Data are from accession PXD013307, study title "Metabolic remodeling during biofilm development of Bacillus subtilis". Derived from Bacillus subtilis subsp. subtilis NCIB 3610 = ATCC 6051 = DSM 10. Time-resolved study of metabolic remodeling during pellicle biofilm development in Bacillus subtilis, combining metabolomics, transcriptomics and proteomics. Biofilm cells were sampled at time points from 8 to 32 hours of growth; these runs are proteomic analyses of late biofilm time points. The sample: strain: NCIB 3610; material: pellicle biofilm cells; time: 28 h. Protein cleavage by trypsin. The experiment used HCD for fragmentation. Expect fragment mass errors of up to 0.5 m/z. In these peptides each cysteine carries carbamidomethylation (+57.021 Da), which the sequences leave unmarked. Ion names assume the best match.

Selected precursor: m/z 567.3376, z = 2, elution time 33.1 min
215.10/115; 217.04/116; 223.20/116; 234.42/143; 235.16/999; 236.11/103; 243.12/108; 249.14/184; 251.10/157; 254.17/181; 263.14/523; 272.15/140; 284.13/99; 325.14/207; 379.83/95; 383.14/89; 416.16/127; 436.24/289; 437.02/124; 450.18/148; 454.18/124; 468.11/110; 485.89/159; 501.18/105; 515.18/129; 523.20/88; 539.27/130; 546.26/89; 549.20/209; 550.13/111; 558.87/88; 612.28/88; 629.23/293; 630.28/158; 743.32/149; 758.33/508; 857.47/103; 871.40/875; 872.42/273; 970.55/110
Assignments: 416.16 [y3]; 515.18 [y4]; 629.23 [y5]; 758.33 [y6]; 379.83 [y6^2+]; 871.40 [y7]; 436.24 [y7^2+]; 970.55 [y8]; 263.14 [b2]; 612.28 [y5-NH3]; 235.16 [a2]; 630.28 [y5 iso1]; 872.42 [y7 iso1]
Shortlist:
1. YVIENVLRK (0.99)
Modifications: none; Molecular formula: C52H88N14O14; Monoisotopic mass: 1132.6604 Da; Share of listed intensity explained: 56%; Precursor neutral mass: 1132.661 Da